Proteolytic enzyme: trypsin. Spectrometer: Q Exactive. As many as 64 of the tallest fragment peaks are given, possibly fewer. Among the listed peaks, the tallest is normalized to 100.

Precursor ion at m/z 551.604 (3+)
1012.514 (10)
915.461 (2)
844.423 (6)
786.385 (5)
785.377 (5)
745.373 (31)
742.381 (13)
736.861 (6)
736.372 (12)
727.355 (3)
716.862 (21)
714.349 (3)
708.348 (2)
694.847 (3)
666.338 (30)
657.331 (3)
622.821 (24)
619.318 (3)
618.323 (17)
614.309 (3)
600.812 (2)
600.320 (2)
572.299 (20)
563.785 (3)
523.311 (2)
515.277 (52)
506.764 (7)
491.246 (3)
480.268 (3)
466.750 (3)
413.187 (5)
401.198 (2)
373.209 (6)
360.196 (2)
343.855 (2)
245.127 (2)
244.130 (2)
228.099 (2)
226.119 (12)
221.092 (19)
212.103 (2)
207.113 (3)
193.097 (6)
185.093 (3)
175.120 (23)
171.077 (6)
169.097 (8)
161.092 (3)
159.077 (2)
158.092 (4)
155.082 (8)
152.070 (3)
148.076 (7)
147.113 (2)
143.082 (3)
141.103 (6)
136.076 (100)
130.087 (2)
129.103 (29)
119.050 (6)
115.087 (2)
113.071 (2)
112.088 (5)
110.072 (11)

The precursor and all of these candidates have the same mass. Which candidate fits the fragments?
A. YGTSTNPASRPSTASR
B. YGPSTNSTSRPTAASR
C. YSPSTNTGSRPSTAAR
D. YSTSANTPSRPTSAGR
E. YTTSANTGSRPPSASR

Candidate A, YGTSTNPASRPSTASR.

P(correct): 99%
Fragment assignments:
- y1, 175.120
- y6, 618.323
- y9 2+, 466.750
- y10 2+, 515.277
- y11 2+, 572.299
- y12 2+, 622.821
- y13 2+, 666.338
- y14 2+, 716.862
- y15 2+, 745.373
- b2, 221.092
- y1-NH3, 158.092
- y2-NH3, 245.127
- y8-NH3, 844.423
- y9-NH3, 915.461
- y10-NH3, 1012.514
- y10-NH3 2+, 506.764
- y11-NH3 2+, 563.785
- y12-NH3 2+, 614.309
- y13-H2O 2+, 657.331
- y14-NH3 2+, 708.348
- y15-H2O 2+, 736.372
- y15-NH3 2+, 736.861
- a2, 193.097
- int(PA-CO), 141.103
- int(GT), 159.077
- int(PA), 169.097
- int(PS), 185.093
- int(NP), 212.103
- imm. R-NH3, 112.088
- imm. Y, 136.076